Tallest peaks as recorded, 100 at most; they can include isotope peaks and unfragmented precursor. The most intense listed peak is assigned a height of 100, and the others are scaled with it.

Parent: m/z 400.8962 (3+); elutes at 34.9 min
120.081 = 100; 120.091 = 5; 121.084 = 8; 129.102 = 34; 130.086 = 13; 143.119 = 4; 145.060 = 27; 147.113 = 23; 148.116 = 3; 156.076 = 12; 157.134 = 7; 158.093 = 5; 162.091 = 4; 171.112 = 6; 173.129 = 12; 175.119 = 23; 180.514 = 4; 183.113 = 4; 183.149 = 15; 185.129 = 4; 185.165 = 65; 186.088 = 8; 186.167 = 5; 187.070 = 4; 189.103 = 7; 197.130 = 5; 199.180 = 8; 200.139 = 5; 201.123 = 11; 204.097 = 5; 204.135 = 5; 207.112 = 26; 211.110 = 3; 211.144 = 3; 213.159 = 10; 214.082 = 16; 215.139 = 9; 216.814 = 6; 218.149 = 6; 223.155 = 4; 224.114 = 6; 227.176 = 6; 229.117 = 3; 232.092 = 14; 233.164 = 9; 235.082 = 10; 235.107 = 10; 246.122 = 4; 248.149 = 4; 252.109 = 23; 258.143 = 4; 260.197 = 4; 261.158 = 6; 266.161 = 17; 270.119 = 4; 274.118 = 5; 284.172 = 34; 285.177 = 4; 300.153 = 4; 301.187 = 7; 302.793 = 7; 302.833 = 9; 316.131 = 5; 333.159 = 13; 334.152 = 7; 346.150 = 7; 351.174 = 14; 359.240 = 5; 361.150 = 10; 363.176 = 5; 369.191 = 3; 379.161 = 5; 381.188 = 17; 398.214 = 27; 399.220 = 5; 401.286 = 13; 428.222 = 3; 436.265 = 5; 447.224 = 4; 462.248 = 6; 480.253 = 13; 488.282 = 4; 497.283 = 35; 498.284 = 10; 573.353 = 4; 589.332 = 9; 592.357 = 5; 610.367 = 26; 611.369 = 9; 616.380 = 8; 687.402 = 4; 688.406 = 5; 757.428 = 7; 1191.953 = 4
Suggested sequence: VISGSFIVNHK
Conf.: very strong
Calculated monoisotopic mass: 1199.6663 Da; Intensity explained: 50%; Cleavages seen: 7 of 10; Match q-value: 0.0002
Fragment ions:
  120.081 Imm-F
  121.084 Imm-F isotope
  129.102 y1-H2O
  130.086 y1-NH3
  147.113 y1
  148.116 y1 isotope
  185.165 a2
  186.167 a2 isotope
  213.159 b2
  214.082 internal SGS-H2O
  232.092 internal SGS
  258.143 internal ISG
  266.161 y2-H2O
  284.172 y2
  285.177 y2 isotope
  379.161 internal SGSF
  381.188 y3-NH3
  398.214 y3
  399.220 y3 isotope
  480.253 y4-NH3
  497.283 y4
  498.284 y4 isotope
  610.367 y5
  611.369 y5 isotope
  757.428 y6

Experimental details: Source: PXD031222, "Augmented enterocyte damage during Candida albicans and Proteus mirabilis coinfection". The study covers Candida albicans and Proteus mirabilis HI4320. Sample conditions: strain: HI4320; medium: KBM cell culture medium; treatment: none (unconditioned medium); time: 5 h. The sample was digested using trypsin. Source instrument: Q Exactive HF.